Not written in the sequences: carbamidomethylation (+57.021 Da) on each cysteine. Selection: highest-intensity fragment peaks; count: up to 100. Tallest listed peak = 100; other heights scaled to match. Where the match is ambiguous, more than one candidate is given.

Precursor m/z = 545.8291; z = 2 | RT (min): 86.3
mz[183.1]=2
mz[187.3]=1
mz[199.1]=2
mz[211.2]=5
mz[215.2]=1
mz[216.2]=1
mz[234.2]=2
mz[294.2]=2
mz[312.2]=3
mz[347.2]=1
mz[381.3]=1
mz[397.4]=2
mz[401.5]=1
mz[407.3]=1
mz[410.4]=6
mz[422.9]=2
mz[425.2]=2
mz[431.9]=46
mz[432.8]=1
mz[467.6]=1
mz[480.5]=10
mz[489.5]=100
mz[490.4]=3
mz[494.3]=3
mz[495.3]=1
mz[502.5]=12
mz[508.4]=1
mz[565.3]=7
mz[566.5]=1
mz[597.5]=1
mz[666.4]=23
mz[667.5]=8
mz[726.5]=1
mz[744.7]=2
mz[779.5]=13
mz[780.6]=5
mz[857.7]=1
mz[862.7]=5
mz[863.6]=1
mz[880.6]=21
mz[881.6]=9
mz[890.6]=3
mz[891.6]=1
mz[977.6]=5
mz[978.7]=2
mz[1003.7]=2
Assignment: LPTLTAFISK
Probability: 99%
PTMs: none
Chemical formula: C52H87N11O14
Error: +0.2 ppm
Intensity explained: 85%
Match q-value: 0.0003
Protein: P146 adhesin like-protein, p97 paralog (p146, Q5ZZM3)
Residues: 644-653
Taxon: Mesomycoplasma hyopneumoniae
Precursor neutral mass: 1089.644 Da
Peak identities:
ion	m/z
y2	234.2
y3	347.2
y4	494.3
y5	565.3
y6	666.4
y7	779.5
y8	880.6
y9	977.6
y9++	489.5
b2	211.2
b3	312.2
b4	425.2
y8-H2O	862.7
y8-H2O++	431.9
y9-H2O++	480.5
b3-H2O	294.2
a2	183.1
y4 13C	495.3
y5 13C	566.5
y6 13C	667.5
y7 13C	780.6
y8 13C	881.6
y9 13C	978.7

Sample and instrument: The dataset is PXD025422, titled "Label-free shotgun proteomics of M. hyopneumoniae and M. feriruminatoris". Species listed for the study: Mesomycoplasma hyopneumoniae 232 and Mycoplasma feriruminatoris. Conditions of this sample: strain: 232; material: cells; medium: Hayflick medium without glucose with 0.5% sodium pyruvate; time: 48 h growth. The sample was digested using trypsin. Spectra from LTQ Orbitrap Velos, fragmentation method CID. Fragment m/z values are accurate only to about 0.5.